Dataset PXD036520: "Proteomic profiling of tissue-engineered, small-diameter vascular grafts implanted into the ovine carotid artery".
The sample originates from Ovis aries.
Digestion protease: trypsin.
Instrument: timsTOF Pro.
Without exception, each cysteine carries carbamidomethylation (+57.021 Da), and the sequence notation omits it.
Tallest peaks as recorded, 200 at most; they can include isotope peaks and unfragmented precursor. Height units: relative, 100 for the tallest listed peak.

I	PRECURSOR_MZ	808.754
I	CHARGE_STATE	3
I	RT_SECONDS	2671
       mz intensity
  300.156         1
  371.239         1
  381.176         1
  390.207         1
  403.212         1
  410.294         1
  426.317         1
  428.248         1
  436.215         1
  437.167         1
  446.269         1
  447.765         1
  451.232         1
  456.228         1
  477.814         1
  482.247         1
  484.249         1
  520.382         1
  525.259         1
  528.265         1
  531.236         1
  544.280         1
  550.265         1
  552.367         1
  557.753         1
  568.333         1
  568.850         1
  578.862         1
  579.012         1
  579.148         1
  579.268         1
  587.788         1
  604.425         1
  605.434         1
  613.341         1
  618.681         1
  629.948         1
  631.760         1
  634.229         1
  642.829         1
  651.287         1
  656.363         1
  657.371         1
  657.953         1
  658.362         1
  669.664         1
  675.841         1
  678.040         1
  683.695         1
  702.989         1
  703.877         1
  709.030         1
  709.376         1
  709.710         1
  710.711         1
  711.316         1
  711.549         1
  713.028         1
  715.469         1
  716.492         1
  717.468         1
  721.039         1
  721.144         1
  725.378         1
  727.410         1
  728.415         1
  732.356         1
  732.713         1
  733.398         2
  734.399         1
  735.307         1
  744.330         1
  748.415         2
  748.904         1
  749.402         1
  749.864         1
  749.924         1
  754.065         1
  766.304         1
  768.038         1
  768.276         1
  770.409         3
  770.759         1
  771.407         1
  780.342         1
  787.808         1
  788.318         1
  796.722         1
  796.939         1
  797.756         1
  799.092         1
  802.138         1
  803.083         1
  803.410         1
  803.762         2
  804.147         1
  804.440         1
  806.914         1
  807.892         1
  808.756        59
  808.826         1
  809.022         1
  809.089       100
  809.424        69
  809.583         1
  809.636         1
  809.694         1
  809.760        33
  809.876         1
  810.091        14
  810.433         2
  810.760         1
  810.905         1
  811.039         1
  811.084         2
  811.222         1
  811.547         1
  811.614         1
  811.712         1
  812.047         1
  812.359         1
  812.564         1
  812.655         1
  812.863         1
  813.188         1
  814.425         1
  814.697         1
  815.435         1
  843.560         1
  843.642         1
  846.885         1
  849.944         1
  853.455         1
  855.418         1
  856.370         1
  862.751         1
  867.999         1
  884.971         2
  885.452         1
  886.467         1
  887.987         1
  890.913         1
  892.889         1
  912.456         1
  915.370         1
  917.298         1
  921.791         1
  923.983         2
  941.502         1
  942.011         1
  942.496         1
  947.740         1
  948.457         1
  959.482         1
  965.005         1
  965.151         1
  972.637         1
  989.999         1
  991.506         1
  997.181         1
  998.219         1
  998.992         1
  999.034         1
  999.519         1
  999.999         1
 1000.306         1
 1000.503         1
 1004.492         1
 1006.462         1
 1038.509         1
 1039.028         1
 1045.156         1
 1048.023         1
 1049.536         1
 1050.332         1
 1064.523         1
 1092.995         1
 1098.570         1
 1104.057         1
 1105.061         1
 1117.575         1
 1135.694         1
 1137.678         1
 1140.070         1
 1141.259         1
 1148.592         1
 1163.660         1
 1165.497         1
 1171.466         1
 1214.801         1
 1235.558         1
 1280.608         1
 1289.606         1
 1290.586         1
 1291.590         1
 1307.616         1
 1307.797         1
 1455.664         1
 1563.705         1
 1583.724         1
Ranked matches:
- DLAKDIASDTSGDYEKALLSLAK 99%
Formula: C105H174N26O39
Explained intensity: 64%
Bonds covered: 15 of 22
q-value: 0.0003
Order not fixed by the main ion series: T10-G12, Y14-E15, L18-L21, A22-K23
Interpreted peaks: 300.156 (b3) | 428.248 (b4) | 456.228 (b9-H2O^2+) | 525.259 (b5-H2O) | 550.265 (b11-H2O^2+) | 568.333 (y10^2+) | 579.268 (b12-NH3^2+) | 587.788 (b12^2+) | 656.363 (b6) | 657.371 (b6 iso1) | 709.376 (b7-H2O) | 715.469 (y7) | 727.410 (b7) | 728.415 (b7 iso1) | 732.713 (y21^3+) | 748.415 (y14^2+) | 770.409 (y22^3+) | 803.083 (precursor-NH3^3+) | 803.410 (precursor-NH3^3+ iso1) | 808.756 (precursor^3+) | 809.089 (precursor^3+ iso1) | 809.424 (precursor^3+ iso2) | 814.425 (b8) | 815.435 (b8 iso1) | 843.560 (y8) | 846.885 (b16-NH3^2+) | 890.913 (b17^2+) | 941.502 (y18^2+) | 942.011 (y18^2+ iso1) | 989.999 (y19-H2O^2+) | 998.992 (y19^2+) | 1038.509 (b20-H2O^2+) | 1098.570 (y21^2+) | 1104.057 (b21^2+) | 1289.606 (b13) | 1563.705 (b15-H2O)